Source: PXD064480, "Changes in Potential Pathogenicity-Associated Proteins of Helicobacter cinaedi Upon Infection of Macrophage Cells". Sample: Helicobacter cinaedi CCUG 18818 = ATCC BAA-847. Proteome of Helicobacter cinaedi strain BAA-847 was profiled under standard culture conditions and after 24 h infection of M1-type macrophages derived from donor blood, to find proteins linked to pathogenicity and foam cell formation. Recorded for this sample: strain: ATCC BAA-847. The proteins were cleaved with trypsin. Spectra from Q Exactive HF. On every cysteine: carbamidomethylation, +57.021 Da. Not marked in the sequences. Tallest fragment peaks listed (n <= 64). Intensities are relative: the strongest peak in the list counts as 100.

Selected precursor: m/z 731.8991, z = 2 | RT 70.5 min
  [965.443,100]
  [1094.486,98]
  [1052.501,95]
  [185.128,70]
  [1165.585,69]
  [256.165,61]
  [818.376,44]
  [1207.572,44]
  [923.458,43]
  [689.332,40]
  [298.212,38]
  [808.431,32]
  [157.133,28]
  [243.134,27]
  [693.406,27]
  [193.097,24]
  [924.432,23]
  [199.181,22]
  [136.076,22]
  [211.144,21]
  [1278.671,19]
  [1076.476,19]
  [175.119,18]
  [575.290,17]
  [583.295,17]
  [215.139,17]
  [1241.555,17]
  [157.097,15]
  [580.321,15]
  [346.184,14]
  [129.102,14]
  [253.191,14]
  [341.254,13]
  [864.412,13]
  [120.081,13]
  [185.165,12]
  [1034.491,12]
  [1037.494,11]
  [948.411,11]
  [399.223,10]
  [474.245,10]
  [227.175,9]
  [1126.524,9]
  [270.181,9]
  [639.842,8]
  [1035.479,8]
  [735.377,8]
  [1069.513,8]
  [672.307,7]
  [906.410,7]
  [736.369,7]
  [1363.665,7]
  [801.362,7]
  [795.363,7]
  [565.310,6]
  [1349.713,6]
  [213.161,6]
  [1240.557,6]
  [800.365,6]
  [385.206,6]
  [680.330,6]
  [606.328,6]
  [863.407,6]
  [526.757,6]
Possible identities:
1) IAIIEDDINYRK (firm)
Modified residues: none; Molecular formula: C65H107N17O21; Monoisotopic mass: 1461.7827 Da; Matched intensity: 38%; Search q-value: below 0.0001; Neutral mass: 1461.784 Da; Order not shown by the fragments: N9-K12
Peak identities:
  [965.443,100] = unassigned
  [1094.486,98] = unassigned
  [1052.501,95] = y8
  [185.128,70] = b2
  [1165.585,69] = y9
  [256.165,61] = unassigned
  [818.376,44] = unassigned
  [1207.572,44] = unassigned
  [923.458,43] = y7
  [689.332,40] = unassigned
  [298.212,38] = b3
  [808.431,32] = y6
  [157.133,28] = a2
  [243.134,27] = unassigned
  [693.406,27] = y5
  [193.097,24] = unassigned
  [924.432,23] = unassigned
  [199.181,22] = unassigned
  [136.076,22] = immonium Y
  [211.144,21] = unassigned
  [1278.671,19] = y10
  [1076.476,19] = unassigned
  [175.119,18] = unassigned
  [575.290,17] = unassigned
  [583.295,17] = y9++
  [215.139,17] = unassigned
  [1241.555,17] = unassigned
  [157.097,15] = unassigned
  [580.321,15] = y4
  [346.184,14] = unassigned
  [129.102,14] = y1-H2O
  [253.191,14] = unassigned
  [341.254,13] = unassigned
  [864.412,13] = unassigned
  [120.081,13] = unassigned
  [185.165,12] = unassigned
  [1034.491,12] = y8-H2O
  [1037.494,11] = unassigned
  [948.411,11] = unassigned
  [399.223,10] = unassigned
  [474.245,10] = unassigned
  [227.175,9] = unassigned
  [1126.524,9] = unassigned
  [270.181,9] = unassigned
  [639.842,8] = y10++
  [1035.479,8] = y8-NH3
  [735.377,8] = unassigned
  [1069.513,8] = unassigned
  [672.307,7] = unassigned
  [906.410,7] = unassigned
  [736.369,7] = unassigned
  [1363.665,7] = unassigned
  [801.362,7] = unassigned
  [795.363,7] = unassigned
  [565.310,6] = unassigned
  [1349.713,6] = y11
  [213.161,6] = unassigned
  [1240.557,6] = unassigned
  [800.365,6] = unassigned
  [385.206,6] = unassigned
  [680.330,6] = unassigned
  [606.328,6] = unassigned
  [863.407,6] = unassigned
  [526.757,6] = y8++
Probably mixed in: VGVIEFENTQGNR, 2+, precursor 731.87. Ions: b2 157.097, y1 175.119, b3 256.165, y3 346.184, y4 474.245, y5 575.290, y6 689.332, y7 818.376, y8 965.443, y9 1094.486, y10 1207.572, y12 1363.665